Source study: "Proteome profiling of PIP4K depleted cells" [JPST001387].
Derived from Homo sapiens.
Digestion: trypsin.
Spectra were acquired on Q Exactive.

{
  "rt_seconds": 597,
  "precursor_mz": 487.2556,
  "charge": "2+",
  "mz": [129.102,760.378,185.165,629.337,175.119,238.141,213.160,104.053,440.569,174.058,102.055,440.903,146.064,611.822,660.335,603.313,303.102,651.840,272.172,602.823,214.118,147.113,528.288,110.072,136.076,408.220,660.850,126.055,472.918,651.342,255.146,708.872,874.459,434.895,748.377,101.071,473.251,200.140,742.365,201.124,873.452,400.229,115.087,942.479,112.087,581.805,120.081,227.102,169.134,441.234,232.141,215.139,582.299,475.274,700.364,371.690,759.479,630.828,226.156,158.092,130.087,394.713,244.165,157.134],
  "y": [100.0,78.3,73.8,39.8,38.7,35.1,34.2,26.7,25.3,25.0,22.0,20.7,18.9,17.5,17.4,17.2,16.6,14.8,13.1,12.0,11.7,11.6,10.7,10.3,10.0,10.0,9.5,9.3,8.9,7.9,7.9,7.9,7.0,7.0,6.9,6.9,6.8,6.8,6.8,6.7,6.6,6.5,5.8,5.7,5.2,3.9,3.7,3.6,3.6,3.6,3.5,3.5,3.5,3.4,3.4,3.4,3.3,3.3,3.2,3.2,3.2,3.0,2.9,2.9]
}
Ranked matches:
- KPEC[+57.0215]RAGR, 0.45
Peak labels: 102.055 immonium E, 112.087 immonium R-NH3, 158.092 y1-NH3, 175.119 y1, 226.156 b2, 232.141 y2, 371.690 b6^2+, 742.365 b6